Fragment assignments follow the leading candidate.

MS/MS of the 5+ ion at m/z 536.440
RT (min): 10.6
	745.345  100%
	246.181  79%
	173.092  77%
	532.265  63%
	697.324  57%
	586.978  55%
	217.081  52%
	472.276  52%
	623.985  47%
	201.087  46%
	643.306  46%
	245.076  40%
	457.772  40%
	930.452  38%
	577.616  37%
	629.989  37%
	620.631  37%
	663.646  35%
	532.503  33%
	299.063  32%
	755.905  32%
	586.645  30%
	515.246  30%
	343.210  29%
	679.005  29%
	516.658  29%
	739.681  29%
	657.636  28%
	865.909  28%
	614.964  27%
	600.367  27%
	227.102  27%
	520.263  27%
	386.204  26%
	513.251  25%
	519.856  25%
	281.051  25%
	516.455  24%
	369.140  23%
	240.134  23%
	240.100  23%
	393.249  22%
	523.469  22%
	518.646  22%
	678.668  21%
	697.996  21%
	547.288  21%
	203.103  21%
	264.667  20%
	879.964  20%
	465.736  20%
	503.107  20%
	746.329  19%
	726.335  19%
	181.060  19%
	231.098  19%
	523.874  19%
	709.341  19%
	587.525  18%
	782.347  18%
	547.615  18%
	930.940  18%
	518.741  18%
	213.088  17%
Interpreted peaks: 343.210 y3, 264.667 y5 2+, 930.452 y9, 465.736 y9 2+, 709.341 y13 2+, 865.909 y17 2+, 577.616 y17 3+, 620.631 y18 3+, 663.646 y19 3+, 697.324 y20 3+, 726.335 y21 3+, 745.345 y22 3+, 201.087 b2, 643.306 y12-NH3 2+, 173.092 a2, 386.204 int(AEGK)
Shortlist:
1) AEDEGSTEEGGKADEDKSDAEGKPAR [90%]
Modifications: none
Chemical formula: C105H168N32O50
Share of listed intensity explained: 31%
Cleavages seen: 11 of 25
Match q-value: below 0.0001
Observed mass: 2677.164 Da

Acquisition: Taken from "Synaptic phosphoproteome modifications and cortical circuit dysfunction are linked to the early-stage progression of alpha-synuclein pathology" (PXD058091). Taxon: Mus musculus. Recorded for this sample: strain: C57; material: sensorimotor cortex homogenate; treatment: alpha-synuclein preformed fibrils; time: 3 months post-injection; extract: phosphopeptide enrichment (PolyMAC). The peptides result from digestion with trypsin. Fragmentation was carried out by HCD, with Orbitrap Fusion Lumos as the instrument.